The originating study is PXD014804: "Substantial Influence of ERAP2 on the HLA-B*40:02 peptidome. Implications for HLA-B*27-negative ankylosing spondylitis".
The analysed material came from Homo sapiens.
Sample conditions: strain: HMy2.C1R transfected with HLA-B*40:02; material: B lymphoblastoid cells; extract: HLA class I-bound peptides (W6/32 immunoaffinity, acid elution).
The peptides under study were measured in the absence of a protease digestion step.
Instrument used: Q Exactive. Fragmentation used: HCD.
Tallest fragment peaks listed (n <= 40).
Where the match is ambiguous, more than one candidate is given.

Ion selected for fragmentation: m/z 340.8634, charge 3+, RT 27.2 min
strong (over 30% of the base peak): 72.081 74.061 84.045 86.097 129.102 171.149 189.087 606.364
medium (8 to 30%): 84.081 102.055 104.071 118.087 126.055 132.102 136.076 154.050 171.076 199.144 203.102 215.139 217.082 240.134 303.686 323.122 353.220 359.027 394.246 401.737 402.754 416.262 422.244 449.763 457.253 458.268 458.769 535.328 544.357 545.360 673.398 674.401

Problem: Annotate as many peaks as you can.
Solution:
422.244  y3 +KKM(ox)
535.328  y4 +I
606.364  y5 +A
303.686  y5²⁺
353.220  y6²⁺ +V
402.754  y7²⁺ +V
217.082  b2 +SE
458.268  y8-H2O²⁺
189.087  a2
171.149  int VV-CO
199.144  int VV
72.081  imm(V)
84.045  imm(E-H2O)
84.081  imm(K-NH3)
86.097  imm(L/I)
102.055  imm(E)

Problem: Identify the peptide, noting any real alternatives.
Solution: SEVVAIKKM(ox)
ID confidence: 0.99

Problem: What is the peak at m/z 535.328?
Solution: The m/z 535.328 peak is y4, meaning the last 4 residues (IKKM), charge 1+.